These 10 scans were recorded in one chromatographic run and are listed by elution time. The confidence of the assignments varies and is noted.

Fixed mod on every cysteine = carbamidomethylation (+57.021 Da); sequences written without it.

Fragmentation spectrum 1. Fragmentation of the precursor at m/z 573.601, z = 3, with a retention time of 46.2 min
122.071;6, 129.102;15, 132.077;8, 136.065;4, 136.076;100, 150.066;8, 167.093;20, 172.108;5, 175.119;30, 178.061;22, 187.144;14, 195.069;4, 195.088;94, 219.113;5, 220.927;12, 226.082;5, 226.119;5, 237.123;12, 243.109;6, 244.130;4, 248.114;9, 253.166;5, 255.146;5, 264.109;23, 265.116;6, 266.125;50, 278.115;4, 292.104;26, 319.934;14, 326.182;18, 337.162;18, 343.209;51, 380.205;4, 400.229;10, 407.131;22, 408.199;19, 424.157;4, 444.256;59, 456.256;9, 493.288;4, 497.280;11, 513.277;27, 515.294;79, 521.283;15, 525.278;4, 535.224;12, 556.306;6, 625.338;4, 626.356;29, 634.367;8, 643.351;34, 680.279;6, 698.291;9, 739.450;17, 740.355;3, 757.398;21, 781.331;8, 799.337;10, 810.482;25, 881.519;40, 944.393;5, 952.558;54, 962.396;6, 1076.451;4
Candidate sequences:
1. GN(-17.03)HDKYTYNQATPAR | 70%
Interpreted peaks: 136.076 = imm(Y); 172.108 = y3++; 175.119 = y1; 237.123 = internal YT-CO; 243.109 = internal NQ; 244.130 = internal DK; 264.109 = a3; 265.116 = internal YT; 278.115 = internal YN; 292.104 = b3; 326.182 = y3-NH3; 343.209 = y3; 407.131 = b4; 444.256 = y4; 497.280 = y5-H2O; 515.294 = y5; 535.224 = b5; 625.338 = y6-H2O; 643.351 = y6; 680.279 = b6-H2O; 698.291 = b6; 757.398 = y7; 781.331 = b7-H2O; 799.337 = b7; 944.393 = b8-H2O; 962.396 = b8; 1076.451 = b9

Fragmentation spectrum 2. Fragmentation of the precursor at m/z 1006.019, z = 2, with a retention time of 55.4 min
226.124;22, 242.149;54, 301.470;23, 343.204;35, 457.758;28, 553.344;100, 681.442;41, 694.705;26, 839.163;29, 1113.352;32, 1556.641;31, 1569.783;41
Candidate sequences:
1. LQAQGDGEESSGAVKPLPAR selected as M+1 | 90%
Interpreted peaks: 242.149 = b2; 343.204 = y3; 553.344 = y5; 681.442 = y6; 1569.783 = y16

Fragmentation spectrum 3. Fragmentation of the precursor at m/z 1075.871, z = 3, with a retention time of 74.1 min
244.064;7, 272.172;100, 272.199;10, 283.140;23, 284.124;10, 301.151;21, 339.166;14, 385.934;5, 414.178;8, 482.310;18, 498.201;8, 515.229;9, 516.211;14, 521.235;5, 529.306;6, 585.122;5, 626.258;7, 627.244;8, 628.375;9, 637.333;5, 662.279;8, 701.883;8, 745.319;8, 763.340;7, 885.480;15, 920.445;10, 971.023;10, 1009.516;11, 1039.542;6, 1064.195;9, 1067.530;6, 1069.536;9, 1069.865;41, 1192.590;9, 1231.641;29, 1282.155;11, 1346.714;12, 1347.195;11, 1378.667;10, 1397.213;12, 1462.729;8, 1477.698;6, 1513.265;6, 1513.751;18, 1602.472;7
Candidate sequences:
1. QATMTETPTWHRPLQCSSVKQEVKEPR selected as M+1 | 90%
Interpreted peaks: 272.172 = y2; 283.140 = b3-H2O; 284.124 = b3-NH3; 301.151 = b3; 414.178 = b4-H2O; 515.229 = b5-H2O; 516.211 = b5-NH3; 529.306 = y4; 628.375 = y5; 662.279 = b6; 745.319 = b7-H2O; 763.340 = b7; 885.480 = y7; 971.023 = y16++; 1039.542 = y17++; 1069.536 = precursor-H2O+++; 1069.865 = precursor-NH3+++; 1231.641 = y20++; 1282.155 = y21++; 1397.213 = y23++; 1462.729 = y24++; 1513.265 = y25++

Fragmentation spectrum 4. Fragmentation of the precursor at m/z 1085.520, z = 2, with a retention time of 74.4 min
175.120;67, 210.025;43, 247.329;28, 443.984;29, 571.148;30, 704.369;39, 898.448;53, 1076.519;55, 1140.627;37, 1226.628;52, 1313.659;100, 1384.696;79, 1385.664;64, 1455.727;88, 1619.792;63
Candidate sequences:
1. QSTSFYAASSLQGHSGASQVR selected as M+1 | 90%
Interpreted peaks: 175.120 = y1; 704.369 = y7; 898.448 = y9; 1076.519 = precursor-NH3++; 1226.628 = y12; 1313.659 = y13; 1384.696 = y14; 1455.727 = y15

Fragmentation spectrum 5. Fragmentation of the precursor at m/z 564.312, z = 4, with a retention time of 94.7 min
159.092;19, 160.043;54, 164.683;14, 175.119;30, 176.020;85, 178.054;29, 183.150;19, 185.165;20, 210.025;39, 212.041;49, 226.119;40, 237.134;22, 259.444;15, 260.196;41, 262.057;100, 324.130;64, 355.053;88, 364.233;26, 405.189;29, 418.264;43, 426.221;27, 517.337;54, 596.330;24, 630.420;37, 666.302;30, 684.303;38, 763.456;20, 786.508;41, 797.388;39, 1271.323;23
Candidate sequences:
1. EGHVFNLYNKHQGVIVSAIK selected as M+1 | 90%
Interpreted peaks: 260.196 = y2; 324.130 = b3; 405.189 = b4-H2O; 418.264 = y4; 517.337 = y5; 630.420 = y6; 666.302 = b6-H2O; 684.303 = b6; 786.508 = y8; 797.388 = b7

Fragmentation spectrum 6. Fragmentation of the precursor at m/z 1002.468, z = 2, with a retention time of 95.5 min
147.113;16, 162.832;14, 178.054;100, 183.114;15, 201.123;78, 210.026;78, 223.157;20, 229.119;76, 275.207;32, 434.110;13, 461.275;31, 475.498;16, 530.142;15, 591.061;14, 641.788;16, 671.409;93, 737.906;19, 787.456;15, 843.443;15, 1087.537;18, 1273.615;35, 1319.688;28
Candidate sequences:
1. EVVDGTEWEDGDPLGEKK selected as M+1 | 90%
Interpreted peaks: 147.113 = y1; 201.123 = a2; 229.119 = b2; 275.207 = y2; 461.275 = y4; 671.409 = y6; 843.443 = y8; 1087.537 = y10; 1273.615 = y11

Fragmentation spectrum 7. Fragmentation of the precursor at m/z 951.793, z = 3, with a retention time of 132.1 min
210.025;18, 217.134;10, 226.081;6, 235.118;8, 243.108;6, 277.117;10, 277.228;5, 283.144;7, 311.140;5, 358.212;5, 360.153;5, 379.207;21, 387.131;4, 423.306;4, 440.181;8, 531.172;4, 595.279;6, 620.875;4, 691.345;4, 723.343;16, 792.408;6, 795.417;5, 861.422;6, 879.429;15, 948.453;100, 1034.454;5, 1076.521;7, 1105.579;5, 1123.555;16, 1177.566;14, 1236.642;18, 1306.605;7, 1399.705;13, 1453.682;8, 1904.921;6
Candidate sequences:
1. HPQQSLTSPFLYFETQPQGATDGFR selected as M+1 | 99%
Interpreted peaks: 235.118 = b2; 277.117 = internal FE; 283.144 = internal YF-CO; 311.140 = internal YF; 358.212 = internal PFL; 379.207 = y3; 440.181 = internal YFE; 595.279 = y5; 691.345 = b6; 723.343 = y7; 792.408 = b7; 861.422 = b8-H2O; 879.429 = b8; 948.453 = y9; 1076.521 = y10; 1123.555 = b10; 1177.566 = y11; 1236.642 = b11; 1306.605 = y12; 1399.705 = b12; 1453.682 = y13; 1904.921 = b16

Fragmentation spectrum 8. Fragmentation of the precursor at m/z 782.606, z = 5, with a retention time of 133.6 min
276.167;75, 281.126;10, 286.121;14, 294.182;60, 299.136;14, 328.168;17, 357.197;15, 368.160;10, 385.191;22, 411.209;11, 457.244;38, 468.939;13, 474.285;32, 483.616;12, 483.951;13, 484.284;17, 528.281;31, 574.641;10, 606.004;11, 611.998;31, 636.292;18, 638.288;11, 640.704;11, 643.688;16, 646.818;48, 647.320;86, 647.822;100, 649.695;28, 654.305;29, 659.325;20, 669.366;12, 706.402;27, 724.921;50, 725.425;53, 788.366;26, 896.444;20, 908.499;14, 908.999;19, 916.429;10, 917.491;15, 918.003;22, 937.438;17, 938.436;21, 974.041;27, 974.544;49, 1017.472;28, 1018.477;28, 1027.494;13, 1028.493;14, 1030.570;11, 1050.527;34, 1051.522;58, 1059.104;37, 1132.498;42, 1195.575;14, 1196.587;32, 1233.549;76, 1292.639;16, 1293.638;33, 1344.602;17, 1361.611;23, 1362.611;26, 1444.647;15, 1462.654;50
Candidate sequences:
1. RRPGEGDIKLNVIPSNSLLGPMVTQTDTQEMAYFK selected as M+3 | 90%
Interpreted peaks: 281.126 = internal PSN-H2O; 286.121 = internal GPM; 294.182 = y2; 299.136 = internal PSN; 328.168 = internal PMV; 385.191 = internal GPMV; 457.244 = y3; 483.616 = b13+++; 483.951 = b13+++ isotope; 484.284 = b13+++ 2nd isotope; 528.281 = y4; 611.998 = b17+++; 649.695 = b18+++; 659.325 = y5; 706.402 = b20+++; 724.921 = b13++; 725.425 = b13++ isotope; 788.366 = y6; 908.499 = b17-H2O++; 908.999 = b17-NH3++; 916.429 = y7; 917.491 = b17++; 974.041 = b18++; 974.544 = b18++ isotope; 1017.472 = y8; 1018.477 = y8 isotope; 1028.493 = y18-NH3++; 1030.570 = b19++; 1059.104 = b20++; 1132.498 = y9; 1233.549 = y10; 1361.611 = y11; 1362.611 = y11 isotope; 1444.647 = y12-H2O; 1462.654 = y12

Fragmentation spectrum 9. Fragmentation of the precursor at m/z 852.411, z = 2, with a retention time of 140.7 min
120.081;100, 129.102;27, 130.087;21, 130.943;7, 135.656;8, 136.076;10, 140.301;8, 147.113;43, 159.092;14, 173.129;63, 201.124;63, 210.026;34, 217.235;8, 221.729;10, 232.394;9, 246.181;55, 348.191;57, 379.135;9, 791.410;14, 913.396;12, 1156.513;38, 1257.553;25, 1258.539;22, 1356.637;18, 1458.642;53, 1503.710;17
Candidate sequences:
1. SLFVTPMDMWLDVK with a sodium ion in place of a proton (+21.982 Da); the site is not settled | 90%
Interpreted peaks: 120.081 = imm(F); 129.102 = y1-H2O; 130.087 = y1-NH3; 147.113 = y1; 159.092 = imm(W); 173.129 = a2; 201.124 = b2; 246.181 = y2; 348.191 = b3; 791.410 = y6; 1156.513 = y9; 1257.553 = y10; 1356.637 = y11; 1458.642 = b12; 1503.710 = y12

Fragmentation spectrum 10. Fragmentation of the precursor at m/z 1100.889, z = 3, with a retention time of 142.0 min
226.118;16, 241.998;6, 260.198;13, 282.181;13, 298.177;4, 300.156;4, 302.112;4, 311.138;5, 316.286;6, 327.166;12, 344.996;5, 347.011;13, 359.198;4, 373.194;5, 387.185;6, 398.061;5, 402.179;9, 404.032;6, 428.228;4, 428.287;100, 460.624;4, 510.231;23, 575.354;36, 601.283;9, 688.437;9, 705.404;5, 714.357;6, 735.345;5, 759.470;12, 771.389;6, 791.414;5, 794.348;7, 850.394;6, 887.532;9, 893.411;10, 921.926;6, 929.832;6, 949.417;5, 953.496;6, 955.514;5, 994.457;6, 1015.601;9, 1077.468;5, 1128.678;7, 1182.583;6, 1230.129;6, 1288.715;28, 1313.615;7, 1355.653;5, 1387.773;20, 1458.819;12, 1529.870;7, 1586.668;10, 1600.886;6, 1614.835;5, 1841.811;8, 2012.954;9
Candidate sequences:
1. HSGLDPQSATSTMSADLAAAVCLQQALFPALK selected as M+1 | 99%
Interpreted peaks: 226.118 = internal PQ; 260.198 = y2; 282.181 = internal PAL; 300.156 = internal ADL; 387.185 = internal SADL; 402.179 = internal CLQ; 428.287 = y4; 510.231 = b5; 575.354 = y5; 688.437 = y6; 735.345 = b7; 759.470 = y7; 850.394 = b17++; 887.532 = y8; 893.411 = b9; 994.457 = b10; 1015.601 = y9; 1077.468 = b22-H2O++; 1128.678 = y10; 1288.715 = y11; 1387.773 = y12; 1458.819 = y13; 1529.870 = y14; 1586.668 = b16; 1600.886 = y15; 1841.811 = b19

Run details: Species listed for the study: Leishmania tarentolae and Trypanosoma cruzi cruzi. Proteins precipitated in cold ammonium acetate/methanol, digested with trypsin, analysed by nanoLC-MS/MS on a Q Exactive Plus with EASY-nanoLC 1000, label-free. The enzyme used for digestion was trypsin. How were the ions fragmented? By HCD.